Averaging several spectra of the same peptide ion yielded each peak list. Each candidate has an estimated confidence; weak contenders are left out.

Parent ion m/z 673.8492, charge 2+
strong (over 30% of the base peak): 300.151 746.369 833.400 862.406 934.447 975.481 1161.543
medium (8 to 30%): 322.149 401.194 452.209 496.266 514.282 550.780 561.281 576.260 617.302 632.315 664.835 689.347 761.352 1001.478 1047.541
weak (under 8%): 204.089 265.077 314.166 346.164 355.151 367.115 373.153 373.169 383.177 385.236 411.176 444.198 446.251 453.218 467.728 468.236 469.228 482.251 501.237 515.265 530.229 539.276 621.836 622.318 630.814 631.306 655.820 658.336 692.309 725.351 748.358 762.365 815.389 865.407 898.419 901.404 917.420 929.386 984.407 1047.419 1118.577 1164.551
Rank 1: LDALTSGLSDAQR [99%]
Mods: none
Chemical formula: C55H95N17O22
Matched intensity: 56%
Assignments: 300.151 [b3] | 373.169 [internal GLSD] | 401.194 [internal DALT] | 467.728 [y9++] | 468.236 [y9++ M+1] | 496.266 [b5-H2O] | 514.282 [b5] | 515.265 [y10-H2O++] | 550.780 [y11-H2O++] | 576.260 [y5] | 617.302 [y12++] | 658.336 [b7] | 664.835 [precursor-H2O++] | 689.347 [y6] | 746.369 [y7] | 815.389 [y8-H2O] | 833.400 [y8] | 917.420 [y9-NH3] | 934.447 [y9] | 1047.541 [y10] | 1118.577 [y11]

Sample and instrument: Sample from Zea mays. Peptide fragmentation: CID.